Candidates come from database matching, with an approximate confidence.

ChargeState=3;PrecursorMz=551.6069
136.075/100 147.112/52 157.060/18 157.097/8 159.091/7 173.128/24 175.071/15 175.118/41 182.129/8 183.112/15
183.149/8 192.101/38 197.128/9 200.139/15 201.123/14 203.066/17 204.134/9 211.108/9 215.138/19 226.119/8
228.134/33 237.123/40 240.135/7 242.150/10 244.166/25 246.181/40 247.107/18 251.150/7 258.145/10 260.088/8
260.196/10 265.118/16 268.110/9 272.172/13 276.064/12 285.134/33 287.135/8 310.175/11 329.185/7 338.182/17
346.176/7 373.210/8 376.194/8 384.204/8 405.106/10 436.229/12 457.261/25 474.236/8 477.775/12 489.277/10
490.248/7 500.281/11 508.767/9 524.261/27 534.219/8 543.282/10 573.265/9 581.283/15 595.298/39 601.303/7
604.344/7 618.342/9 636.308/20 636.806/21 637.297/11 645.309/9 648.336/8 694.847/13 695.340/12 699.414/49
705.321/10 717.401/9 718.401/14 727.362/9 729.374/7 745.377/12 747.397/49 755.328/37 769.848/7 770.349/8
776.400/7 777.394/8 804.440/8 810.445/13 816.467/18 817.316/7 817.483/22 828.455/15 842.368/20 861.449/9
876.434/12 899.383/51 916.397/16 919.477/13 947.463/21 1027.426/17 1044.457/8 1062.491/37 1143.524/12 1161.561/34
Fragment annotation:
imm Y: 136.075
y1: 147.112
a2: 237.123
y2: 246.181
b2-H2O: 247.107
b2: 265.118
b3-H2O: 346.176
y8²⁺: 474.236
y4: 490.248
y10²⁺: 581.283
y5: 618.342
y11-H2O²⁺: 636.308
y11-NH3²⁺: 636.806
y11²⁺: 645.309
y12²⁺: 694.847
y6-H2O: 729.374
y13²⁺: 745.377
y6: 747.397
y7: 876.434
y8: 947.463
y9: 1062.491
y10: 1161.561
Interpretation: YTVQVDAEEKEDVK
Chance of being right: 99%
Mods: none
Chemical formula: C71H113N17O28
Monoisotopic mass: 1651.7941 Da
Cleavages seen: 12 of 13
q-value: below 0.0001
Measured neutral mass: 1651.799 Da
Residues the ladder does not order: E11-D12

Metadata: Source species: Zalophus californianus. Experimental condition: material: cerebrospinal fluid; setting: stranded animals in rehabilitation, collected post-mortem. Enzyme used for proteolysis: trypsin. For these measurements the instrument was Orbitrap Fusion Lumos.